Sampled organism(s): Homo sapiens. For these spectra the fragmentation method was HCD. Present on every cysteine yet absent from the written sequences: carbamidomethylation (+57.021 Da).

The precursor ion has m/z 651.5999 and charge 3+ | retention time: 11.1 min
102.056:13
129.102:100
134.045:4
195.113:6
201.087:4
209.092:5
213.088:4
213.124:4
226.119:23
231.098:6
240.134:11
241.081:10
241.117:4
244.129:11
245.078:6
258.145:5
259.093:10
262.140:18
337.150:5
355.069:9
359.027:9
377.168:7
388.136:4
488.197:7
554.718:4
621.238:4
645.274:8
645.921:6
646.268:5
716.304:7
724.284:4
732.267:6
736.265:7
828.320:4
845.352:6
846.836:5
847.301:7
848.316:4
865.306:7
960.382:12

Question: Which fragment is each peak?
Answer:
134.045	y1+ +D
262.140	y2+ +K
377.168	y3+ +D
621.238	y5+ +DE
736.265	y6+ +D
865.306	y7+ +E
554.718	y9++ +DK
848.316	y14++
258.145	b2+ +KE
645.274	b5+ +EEE
716.304	b6+ +A
845.352	b7+ +E
960.382	b8+ +D
724.284	b12++
244.129	y2-H2O+
488.197	y4-H2O+
847.301	y7-H2O+
240.134	b2-H2O+
241.117	b2-NH3+
828.320	b7-NH3+
645.921	p-NH3+++
388.136	int. EEE
102.056	Imm-E

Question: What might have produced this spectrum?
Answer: KEEEEAEDKEDDEDKD (confident, 99%)

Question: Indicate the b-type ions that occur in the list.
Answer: b2, b5, b6, b7, b8 and b12.

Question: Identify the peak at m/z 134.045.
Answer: The peak at m/z 134.045 is y1+: the last residue (D), charge 1+.

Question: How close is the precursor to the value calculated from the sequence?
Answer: Calc. m/z 651.5958, error +6.4 ppm.

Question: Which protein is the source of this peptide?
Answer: Calreticulin (CALR, P27797), residues 377 to 392.